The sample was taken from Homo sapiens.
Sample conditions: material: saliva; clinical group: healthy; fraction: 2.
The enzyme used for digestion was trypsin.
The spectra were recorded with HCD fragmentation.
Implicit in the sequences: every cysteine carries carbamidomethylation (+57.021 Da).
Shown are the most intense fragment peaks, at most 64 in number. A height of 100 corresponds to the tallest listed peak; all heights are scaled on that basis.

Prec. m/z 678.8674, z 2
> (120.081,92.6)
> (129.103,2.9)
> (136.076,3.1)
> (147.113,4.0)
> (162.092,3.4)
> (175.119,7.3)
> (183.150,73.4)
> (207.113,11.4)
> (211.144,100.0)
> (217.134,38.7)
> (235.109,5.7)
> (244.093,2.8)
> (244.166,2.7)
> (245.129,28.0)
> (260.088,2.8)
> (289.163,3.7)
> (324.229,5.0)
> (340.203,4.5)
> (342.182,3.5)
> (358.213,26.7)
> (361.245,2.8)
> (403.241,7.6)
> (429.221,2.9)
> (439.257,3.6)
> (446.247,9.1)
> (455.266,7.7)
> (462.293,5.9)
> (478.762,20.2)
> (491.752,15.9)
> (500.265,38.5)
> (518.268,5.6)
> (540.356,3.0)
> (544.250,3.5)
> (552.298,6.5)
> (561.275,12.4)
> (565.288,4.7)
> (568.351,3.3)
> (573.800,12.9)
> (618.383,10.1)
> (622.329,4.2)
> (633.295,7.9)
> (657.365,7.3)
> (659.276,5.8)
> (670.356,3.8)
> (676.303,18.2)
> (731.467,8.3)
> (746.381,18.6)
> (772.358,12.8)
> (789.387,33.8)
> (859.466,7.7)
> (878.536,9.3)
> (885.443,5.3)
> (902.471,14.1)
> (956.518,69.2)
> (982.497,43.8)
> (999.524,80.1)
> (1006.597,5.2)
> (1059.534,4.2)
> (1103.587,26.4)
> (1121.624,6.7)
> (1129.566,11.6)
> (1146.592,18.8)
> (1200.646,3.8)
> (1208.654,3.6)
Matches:
  LPFPIIDDR[Deamidated]NR: 85%
  LPFPIIDDRN[Deamidated]R: 10%
The peaks do not settle the modification site.
Mods: citrullination on R9
Calculated monoisotopic mass: 1355.7197 Da
Explained intensity: 73%
Bonds covered: 10 of 10
Neutral mass: 1355.720 Da
Ions assigned (first sequence):
  175.119 y1
  289.163 y2
  446.247 y3
  561.275 y4
  676.303 y5
  789.387 y6
  902.471 y7
  999.524 y8
  500.265 y8^2+
  1146.592 y9
  573.800 y9^2+
  622.329 y10^2+
  211.144 b2
  358.213 b3
  455.266 b4
  568.351 b5
  429.221 y3-NH3
  544.250 y4-NH3
  659.276 y5-NH3
  772.358 y6-NH3
  885.443 y7-NH3
  982.497 y8-NH3
  491.752 y8-NH3^2+
  1129.566 y9-NH3
  565.288 y9-NH3^2+
  340.203 b3-H2O
  183.150 a2
  540.356 a5
  670.356 parent-NH3^2+
  217.134 internal PF-CO
  245.129 internal PF
  324.229 internal PII
  342.182 internal PFP
  439.257 internal PIID
  120.081 Imm-F